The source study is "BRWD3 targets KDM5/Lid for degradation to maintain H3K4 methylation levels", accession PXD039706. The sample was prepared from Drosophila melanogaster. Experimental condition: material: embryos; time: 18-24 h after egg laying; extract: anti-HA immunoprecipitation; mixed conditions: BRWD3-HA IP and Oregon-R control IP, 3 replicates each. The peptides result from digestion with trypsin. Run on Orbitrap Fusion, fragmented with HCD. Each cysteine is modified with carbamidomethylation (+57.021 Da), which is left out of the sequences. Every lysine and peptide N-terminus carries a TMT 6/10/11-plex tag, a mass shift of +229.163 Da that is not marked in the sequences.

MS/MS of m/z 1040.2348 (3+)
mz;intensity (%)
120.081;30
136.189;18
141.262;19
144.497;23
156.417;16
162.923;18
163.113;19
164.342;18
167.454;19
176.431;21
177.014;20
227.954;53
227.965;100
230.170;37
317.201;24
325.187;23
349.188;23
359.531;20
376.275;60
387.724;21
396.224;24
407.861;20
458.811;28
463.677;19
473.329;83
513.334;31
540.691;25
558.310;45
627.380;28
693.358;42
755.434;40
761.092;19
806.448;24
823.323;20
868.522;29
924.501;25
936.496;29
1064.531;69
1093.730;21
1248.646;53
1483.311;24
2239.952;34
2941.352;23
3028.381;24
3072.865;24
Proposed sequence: STSTSLEEIAPINAFVDFVLQNHK
Estimated probability: 90%
Also possible: n/a
Elemental formula: C135[13C]8H226N32[15N]2O43
Mass error: +2.4 ppm
Matched intensity: 37%
Backbone bonds with an ion: 10 of 23
Protein match: Rho GTPase-activating protein 68F (RhoGAP68F, Q9VTU3)
Observed mass: 3117.683 Da
Explained peaks: y1 at 376.275, y2 at 513.334, y3 at 627.380, y4 at 755.434, y5 at 868.522, b1 at 317.201, b5 at 693.358, b6 at 806.448, b8 at 1064.531, b10 at 1248.646, internal-PIN at 325.187, internal-APIN at 396.224, immonium F at 120.081, intact tag at 230.170